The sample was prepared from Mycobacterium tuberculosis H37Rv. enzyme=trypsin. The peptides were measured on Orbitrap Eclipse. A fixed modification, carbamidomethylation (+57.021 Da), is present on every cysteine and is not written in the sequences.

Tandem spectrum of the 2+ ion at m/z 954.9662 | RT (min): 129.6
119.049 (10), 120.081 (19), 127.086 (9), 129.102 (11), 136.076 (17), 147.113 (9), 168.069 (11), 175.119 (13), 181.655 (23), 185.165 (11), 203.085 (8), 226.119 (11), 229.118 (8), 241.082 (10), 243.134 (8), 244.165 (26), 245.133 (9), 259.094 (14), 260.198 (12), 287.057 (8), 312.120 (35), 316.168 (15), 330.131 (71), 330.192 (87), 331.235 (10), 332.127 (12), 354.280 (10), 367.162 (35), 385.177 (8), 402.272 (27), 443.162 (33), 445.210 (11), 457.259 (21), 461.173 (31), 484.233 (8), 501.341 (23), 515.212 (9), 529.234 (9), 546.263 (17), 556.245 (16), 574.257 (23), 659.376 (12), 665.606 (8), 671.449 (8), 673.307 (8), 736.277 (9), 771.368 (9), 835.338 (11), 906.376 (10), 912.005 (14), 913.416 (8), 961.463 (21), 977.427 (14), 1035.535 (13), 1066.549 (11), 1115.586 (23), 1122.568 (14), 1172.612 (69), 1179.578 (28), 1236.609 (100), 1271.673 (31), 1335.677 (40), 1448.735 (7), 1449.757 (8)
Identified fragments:
147.11,y1 +K
260.20,y2 +L
331.24,y3 +A
402.27,y4 +A
501.34,y5 +V
671.45,y7 +AV
1035.54,y10 +CGM(ox)
1122.57,y11 +S
1179.58,y12 +G
1236.61,y13 +G
1335.68,y14 +V
259.09,b2 +EE
330.13,b3 +A
461.17,b4 +M
574.26,b5 +L
129.10,y1-18
1115.59,y12-64
1172.61,y13-64
1271.67,y14-64
241.08,b2-18
312.12,b3-18
443.16,b4-18
556.25,b5-18
546.26,a5
203.09,int. AM
245.13,int. ML
316.17,int. AML
332.13,int. EAM
445.21,int. EAML
Candidates, best first: {"EEAMLVGGSCGM(ox)AVVAALK": 0.99}
Monoisotopic mass: 1907.9155 Da | Mass error: +1.2 ppm | Intensity explained: 59% | Protein's organism: Mycobacterium tuberculosis | Order taken from the database: C10-M12, A13-V14